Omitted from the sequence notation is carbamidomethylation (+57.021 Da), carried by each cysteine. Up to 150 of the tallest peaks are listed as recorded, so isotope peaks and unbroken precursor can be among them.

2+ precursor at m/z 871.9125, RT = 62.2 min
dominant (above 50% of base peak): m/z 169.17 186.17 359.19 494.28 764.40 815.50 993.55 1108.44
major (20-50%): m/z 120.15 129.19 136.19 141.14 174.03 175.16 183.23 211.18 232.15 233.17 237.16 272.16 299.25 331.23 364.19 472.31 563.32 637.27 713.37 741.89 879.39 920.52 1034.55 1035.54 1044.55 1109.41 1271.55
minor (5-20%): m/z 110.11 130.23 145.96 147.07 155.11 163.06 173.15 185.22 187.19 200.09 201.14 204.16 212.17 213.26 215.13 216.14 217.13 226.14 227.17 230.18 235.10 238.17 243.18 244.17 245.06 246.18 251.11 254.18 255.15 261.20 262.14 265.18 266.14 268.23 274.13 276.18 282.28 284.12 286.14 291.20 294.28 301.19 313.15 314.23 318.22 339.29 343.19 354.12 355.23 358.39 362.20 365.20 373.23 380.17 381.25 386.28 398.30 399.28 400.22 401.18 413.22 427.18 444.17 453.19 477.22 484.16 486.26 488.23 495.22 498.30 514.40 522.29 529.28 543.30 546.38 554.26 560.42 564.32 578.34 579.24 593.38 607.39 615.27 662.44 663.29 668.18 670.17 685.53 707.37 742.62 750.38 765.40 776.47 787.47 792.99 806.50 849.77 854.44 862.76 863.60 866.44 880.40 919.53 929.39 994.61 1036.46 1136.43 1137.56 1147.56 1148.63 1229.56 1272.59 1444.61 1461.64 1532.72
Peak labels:
| m/z | ion |
|---|---|
| 175.16 | y1+ |
| 232.15 | y2+ |
| 331.23 | y3+ |
| 494.28 | y4+ |
| 593.38 | y5+ |
| 707.37 | y6+ |
| 764.40 | y7+ |
| 879.39 | y8+ |
| 993.55 | y9+ |
| 1108.44 | y10+ |
| 1271.55 | y11+ |
| 1461.64 | y12+ |
| 1532.72 | y13+ |
| 815.50 | y14++ |
| 211.18 | b2+ |
| 282.28 | b3+ |
| 472.31 | b4+ |
| 750.38 | b6+ |
| 215.13 | y2-NH3+ |
| 477.22 | y4-NH3+ |
| 1444.61 | y12-NH3+ |
| 183.23 | a2+ |
| 254.18 | a3+ |
| 607.39 | a5+ |
| 136.19 | imm. Y |
| 495.22 | y4+ isotope |
| 765.40 | y7+ isotope |
| 880.40 | y8+ isotope |
| 994.61 | y9+ isotope |
| 1109.41 | y10+ isotope |
| 1272.59 | y11+ isotope |
Candidates:
  IPAW[+3.9949]YDNDGNVYVGR (90%)
Mods: oxidation to kynurenine on W4
Molecular formula: C78H111N21O25
Mass error: +2.6 ppm
Share of listed intensity explained: 35%
Bond coverage: 14 of 14
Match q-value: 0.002
Precursor neutral mass: 1741.810 Da

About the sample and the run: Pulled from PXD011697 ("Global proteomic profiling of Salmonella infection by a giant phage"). Organism: Salmonella phage SPN3US. Enzyme used for proteolysis: trypsin. MS/MS acquired on Orbitrap Fusion Lumos. The fragment scans are low resolution (about ±0.5 m/z).